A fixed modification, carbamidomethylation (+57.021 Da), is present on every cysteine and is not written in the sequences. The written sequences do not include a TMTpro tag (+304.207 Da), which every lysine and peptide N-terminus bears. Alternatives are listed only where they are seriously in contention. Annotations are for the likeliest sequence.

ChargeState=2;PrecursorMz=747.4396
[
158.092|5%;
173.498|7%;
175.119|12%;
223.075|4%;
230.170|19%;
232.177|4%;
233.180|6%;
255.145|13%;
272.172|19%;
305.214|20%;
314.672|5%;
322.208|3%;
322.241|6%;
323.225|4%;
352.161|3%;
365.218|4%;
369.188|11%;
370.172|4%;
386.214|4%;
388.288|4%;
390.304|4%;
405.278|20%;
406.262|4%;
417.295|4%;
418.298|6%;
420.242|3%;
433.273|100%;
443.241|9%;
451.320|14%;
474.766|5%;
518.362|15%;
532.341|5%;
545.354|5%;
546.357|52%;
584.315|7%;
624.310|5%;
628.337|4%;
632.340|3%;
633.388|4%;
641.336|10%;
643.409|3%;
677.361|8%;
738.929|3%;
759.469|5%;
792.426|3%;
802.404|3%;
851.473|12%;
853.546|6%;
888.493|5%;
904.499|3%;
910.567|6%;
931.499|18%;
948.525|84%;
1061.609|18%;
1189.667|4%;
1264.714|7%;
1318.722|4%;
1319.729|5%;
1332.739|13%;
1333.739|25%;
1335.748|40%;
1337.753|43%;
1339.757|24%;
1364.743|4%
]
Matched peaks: y1 = 175.119, y2 = 272.172, y3 = 386.214, y5 = 584.315, y6 = 641.336, y8 = 851.473, y9 = 948.525, y9(2+) = 474.766, y10 = 1061.609, b1 = 433.273, b2 = 546.357, b3 = 643.409, b5 = 853.546, b6 = 910.567, y1-NH3 = 158.092, y2-NH3 = 255.145, y3-NH3 = 369.188, y6-NH3 = 624.310, y9-NH3 = 931.499, a1 = 405.278, a2 = 518.362, precursor-NH3(2+) = 738.929, int. PPLG = 365.218, int. GPTN = 370.172, intact tag = 305.214
Putative IDs:
- QLPPLGPTNPR (99%)
PTMs: only the fixed ones
Molecular formula: C61[13C]7H113N17[15N]2O18
Precursor mass error: -2.7 ppm
Matched intensity: 58%
Backbone bonds with an ion: 8 of 10
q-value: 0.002
Measured neutral mass: 1492.865 Da
Residues whose order the peaks leave open: P4-L5, P7-T8

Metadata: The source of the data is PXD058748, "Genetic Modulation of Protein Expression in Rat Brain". The sample under study is from Rattus norvegicus. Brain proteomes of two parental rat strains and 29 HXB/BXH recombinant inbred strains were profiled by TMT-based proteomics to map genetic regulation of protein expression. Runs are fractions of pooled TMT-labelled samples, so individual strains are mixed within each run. Sample details: material: whole brain. Proteins were digested with trypsin. The measurements used Orbitrap Fusion as the mass spectrometer and HCD for fragmentation.